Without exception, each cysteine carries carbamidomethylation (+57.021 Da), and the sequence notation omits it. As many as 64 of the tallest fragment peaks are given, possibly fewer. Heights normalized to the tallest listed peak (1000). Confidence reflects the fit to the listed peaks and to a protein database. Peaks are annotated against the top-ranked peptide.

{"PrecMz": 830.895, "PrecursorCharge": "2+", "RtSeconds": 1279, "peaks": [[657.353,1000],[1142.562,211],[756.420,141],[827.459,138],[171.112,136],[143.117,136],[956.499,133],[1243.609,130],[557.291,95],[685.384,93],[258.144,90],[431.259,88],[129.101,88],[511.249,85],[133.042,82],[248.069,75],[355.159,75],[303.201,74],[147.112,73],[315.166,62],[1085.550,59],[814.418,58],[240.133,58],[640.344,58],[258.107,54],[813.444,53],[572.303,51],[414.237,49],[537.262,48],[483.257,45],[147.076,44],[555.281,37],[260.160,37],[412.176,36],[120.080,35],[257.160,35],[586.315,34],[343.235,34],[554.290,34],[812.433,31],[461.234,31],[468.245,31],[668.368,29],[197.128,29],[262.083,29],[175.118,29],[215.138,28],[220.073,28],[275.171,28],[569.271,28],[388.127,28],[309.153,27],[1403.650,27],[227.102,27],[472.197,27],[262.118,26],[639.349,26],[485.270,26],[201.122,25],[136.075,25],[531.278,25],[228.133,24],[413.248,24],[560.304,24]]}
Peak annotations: 147.112 is y1, 303.201 is y3, 431.259 is y4, 560.304 is y5, 657.353 is y6, 756.420 is y7, 827.459 is y8, 414.237 is y8^2, 956.499 is y9, 1085.550 is y10, 1142.562 is y11, 1243.609 is y12, 1403.650 is y13, 171.112 is b2, 258.144 is b3, 129.101 is y1-H2O, 413.248 is y4-H2O, 639.349 is y6-H2O, 240.133 is b3-H2O, 143.117 is a2, 197.128 is internal VP, 201.122 is internal LS, 220.073 is internal SC-CO, 227.102 is internal PE, 248.069 is internal SC, 258.107 is internal EQ, 262.083 is internal CT, 355.159 is internal PEQ, 511.249 is internal PEQGV, 133.042 is immonium C(cam)
Peptide: GLSCTGEEAVPEQGVK
Estimated probability: 99%
Chemical formula: C68H113N19O27S
Theoretical neutral mass: 1659.7774 Da
Share of listed intensity explained: 71%
Bond coverage: 13 of 15
Neutral mass: 1659.775 Da
Peptide ends: one end was not made by the enzyme
Order taken from the database: G1-L2, G14-V15

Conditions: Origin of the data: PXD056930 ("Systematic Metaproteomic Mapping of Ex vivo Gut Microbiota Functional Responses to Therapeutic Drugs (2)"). The proteins underwent trypsin digestion. Setup: Orbitrap Exploris 480, HCD.